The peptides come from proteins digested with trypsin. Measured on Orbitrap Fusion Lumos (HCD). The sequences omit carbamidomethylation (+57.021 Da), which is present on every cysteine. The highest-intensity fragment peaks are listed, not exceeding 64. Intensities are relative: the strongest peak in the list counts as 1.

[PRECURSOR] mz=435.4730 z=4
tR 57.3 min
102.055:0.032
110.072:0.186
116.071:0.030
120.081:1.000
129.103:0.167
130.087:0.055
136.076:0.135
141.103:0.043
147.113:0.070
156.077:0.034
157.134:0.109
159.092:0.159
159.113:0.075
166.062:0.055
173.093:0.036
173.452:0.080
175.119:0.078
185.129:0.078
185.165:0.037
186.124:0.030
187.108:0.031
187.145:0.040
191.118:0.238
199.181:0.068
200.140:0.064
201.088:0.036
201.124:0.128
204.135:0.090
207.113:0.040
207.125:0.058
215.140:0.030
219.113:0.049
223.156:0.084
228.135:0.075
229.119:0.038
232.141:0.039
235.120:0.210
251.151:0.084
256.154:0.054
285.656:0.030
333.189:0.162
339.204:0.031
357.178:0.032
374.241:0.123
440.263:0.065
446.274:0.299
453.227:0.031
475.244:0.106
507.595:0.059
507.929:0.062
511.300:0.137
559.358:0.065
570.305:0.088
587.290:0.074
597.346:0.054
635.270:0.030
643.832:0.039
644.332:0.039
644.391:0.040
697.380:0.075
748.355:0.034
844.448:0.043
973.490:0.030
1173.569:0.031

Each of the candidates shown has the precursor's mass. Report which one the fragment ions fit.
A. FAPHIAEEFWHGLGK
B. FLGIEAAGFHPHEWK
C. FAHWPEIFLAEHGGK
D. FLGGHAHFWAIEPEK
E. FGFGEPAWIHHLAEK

A
Tally of matched b and y ions: 16 for A, 2 for B, 4 for C, 2 for D and 3 for E.

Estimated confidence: secure, 99%
Ion assignments:
* 102.055 = imm E
* 110.072 = imm H
* 120.081 = imm F
* 129.103 = y1-18
* 130.087 = y1-17
* 147.113 = y1
* 157.134 = internal IA-28
* 159.092 = imm W
* 159.113 = y3^2
* 173.093 = internal AE-28
* 185.129 = internal IA
* 186.124 = y2-18
* 187.108 = y2-17
* 191.118 = a2
* 201.088 = internal AE
* 204.135 = y2
* 207.125 = internal PH-28
* 219.113 = b2
* 223.156 = internal HI-28
* 228.135 = internal GLG
* 235.120 = internal PH
* 251.151 = internal HI
* 256.154 = y5^2
* 374.241 = y4
* 453.227 = b4
* 475.244 = y12^3
* 507.595 = y13^3
* 507.929 = y13^3 iso1
* 511.300 = y5
* 587.290 = y10^2
* 643.832 = y11^2
* 644.332 = y11^2 iso1
* 697.380 = y6
* 844.448 = y7
* 973.490 = y8
* 1173.569 = y10